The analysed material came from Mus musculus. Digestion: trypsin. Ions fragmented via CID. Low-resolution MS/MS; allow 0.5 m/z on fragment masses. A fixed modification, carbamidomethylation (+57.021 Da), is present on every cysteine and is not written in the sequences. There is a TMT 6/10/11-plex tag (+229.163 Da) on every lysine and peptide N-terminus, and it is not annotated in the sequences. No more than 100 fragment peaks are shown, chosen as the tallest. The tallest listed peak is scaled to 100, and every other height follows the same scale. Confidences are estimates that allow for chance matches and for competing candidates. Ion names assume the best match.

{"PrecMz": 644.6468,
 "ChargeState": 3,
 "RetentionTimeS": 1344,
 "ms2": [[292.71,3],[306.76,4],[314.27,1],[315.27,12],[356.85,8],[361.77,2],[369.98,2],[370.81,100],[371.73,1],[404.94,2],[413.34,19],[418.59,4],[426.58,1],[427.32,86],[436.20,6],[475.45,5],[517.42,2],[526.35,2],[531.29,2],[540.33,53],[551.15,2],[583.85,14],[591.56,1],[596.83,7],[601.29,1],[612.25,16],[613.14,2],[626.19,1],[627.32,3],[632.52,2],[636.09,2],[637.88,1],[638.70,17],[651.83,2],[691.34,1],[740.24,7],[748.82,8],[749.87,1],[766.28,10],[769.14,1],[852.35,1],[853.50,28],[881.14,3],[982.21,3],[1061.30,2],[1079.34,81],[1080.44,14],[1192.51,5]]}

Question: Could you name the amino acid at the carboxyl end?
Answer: Residue: arginine (R).

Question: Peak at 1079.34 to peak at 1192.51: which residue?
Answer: Subtraction gives 113.17, which matches the residue mass of leucine or isoleucine (L/I) (113.08).

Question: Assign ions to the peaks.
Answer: 436.20 is y4, 766.28 is y7, 881.14 is y8, 982.21 is y9, 1079.34 is y10, 540.33 is y10++, 1192.51 is y11, 596.83 is y11++, 612.25 is b4, 306.76 is b4++, 740.24 is b5, 370.81 is b5++, 853.50 is b6, 427.32 is b6++, 583.85 is b9++, 627.32 is b10++, 748.82 is b12++, 1061.30 is y10-H2O, 531.29 is y10-H2O++, 517.42 is b8-H2O++, 638.70 is precursor-H2O+++, 613.14 is b4 13C, 1080.44 is y10 13C

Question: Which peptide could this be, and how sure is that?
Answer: TGSHQIPTDSQDSSSR
How sure: very strong, 99%

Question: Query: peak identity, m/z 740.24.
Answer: m/z 740.24 represents b5, namely the first 5 residues (TGSHQ), charge 1+.

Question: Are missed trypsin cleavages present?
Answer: Zero missed sites.

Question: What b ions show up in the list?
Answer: b4, b5, b6, b9, b10 and b12.